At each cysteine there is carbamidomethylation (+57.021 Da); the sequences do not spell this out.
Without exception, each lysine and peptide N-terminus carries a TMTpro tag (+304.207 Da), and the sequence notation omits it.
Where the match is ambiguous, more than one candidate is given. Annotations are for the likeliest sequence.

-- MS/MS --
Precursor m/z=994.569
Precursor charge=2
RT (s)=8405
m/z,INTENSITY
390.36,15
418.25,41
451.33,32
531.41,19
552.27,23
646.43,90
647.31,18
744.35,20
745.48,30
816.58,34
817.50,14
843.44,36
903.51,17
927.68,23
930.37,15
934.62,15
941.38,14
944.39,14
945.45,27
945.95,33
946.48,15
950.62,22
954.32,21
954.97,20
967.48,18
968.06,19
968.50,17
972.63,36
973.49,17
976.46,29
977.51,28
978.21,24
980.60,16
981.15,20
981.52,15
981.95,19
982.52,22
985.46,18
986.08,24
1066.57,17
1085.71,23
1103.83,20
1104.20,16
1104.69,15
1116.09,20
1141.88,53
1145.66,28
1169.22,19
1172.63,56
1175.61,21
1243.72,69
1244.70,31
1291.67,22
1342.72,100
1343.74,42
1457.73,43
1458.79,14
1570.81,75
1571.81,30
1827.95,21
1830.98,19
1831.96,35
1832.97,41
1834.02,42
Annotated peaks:
mz,ion
390.36,a1
418.25,b1
531.41,b2
646.43,b3
647.31,b3 iso1
744.35,y6
745.48,b4
816.58,b5
817.50,b5 iso1
843.44,y7
903.51,b6
972.63,y8
973.49,y8 iso1
985.46,precursor-H2O 2+
1085.71,y9
1145.66,b8
1172.63,y10
1243.72,y11
1342.72,y12
1343.74,y12 iso1
1457.73,y13
1458.79,y13 iso1
1570.81,y14
1571.81,y14 iso1
Top hit: ILDVASLEVLNEVNR
Probability correct: 0.99
Mods: only the fixed ones
Matched intensity: 49%
Bond coverage: 9 of 14
From protein: Stalled ribosome sensor GCN1 (GCN1, Q92616)
Species: Homo sapiens
Residues whose order the peaks leave open: L10-R15

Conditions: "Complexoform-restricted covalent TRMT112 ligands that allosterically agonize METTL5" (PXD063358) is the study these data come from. The sample was obtained from Homo sapiens. Sample conditions: strain: Ramos; material: cells; extract: streptavidin enrichment of probe-labelled proteins (protein-directed ABPP); method: TMT multiplex, MS3, Orbitrap; multiplexed conditions: DMSO or competitors FWG-1A, FWG-1B, FWG-2A, FWG-2B (50 µM, 3 h) followed by alkyne probes FWG-3A, FWG-3B, FWG-4A, FWG-4B (10 µM, 1 h); fraction: 07. Digestion was done with trypsin. Fragmentation used: CID. The fragment scans are low resolution (about ±0.5 m/z).